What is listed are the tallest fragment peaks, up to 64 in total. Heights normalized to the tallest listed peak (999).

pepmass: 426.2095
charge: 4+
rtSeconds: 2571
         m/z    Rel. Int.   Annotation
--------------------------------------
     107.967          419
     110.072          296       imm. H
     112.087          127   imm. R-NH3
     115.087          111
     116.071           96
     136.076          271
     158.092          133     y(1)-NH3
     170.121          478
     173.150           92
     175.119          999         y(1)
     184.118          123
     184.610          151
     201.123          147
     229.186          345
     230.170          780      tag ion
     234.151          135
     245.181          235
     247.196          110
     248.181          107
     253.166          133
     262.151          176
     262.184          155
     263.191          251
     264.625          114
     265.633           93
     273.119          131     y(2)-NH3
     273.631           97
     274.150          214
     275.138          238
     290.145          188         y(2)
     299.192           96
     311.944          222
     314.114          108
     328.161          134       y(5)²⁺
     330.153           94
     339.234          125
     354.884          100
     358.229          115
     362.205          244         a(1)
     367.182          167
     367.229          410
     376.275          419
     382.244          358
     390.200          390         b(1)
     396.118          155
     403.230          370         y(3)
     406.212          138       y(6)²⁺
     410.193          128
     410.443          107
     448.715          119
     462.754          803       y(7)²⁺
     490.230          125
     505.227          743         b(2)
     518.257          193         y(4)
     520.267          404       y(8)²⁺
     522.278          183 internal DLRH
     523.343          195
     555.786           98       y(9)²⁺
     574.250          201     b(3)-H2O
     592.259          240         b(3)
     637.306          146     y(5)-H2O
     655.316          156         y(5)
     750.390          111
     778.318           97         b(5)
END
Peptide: [TMT6plex]-C[Carbamidomethyl]DSADLRHDIDR
Assignment confidence: near certain, 99%
Alternatives: nothing close
Mods: a TMT 6/10/11-plex tag on the N-terminus and carbamidomethylation on C1; Elemental formula: C65[13C]4H113N22[15N]O25S; Error: -0.8 ppm; Bond coverage: 11 of 11; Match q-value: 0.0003; Organism: Mus musculus; Neutral mass: 1700.809 Da; Residues whose order the peaks leave open: none

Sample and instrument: Sample source (organism): Mus musculus. Recorded for this sample: material: CD4+ T cell blasts; extract: streptavidin affinity purification; mixed: p110δ-AviTag vs control pull-down, unstimulated vs TCR-stimulated. Protease used: trypsin. The fragmentation method was HCD, and the measurements were made on Q Exactive Plus.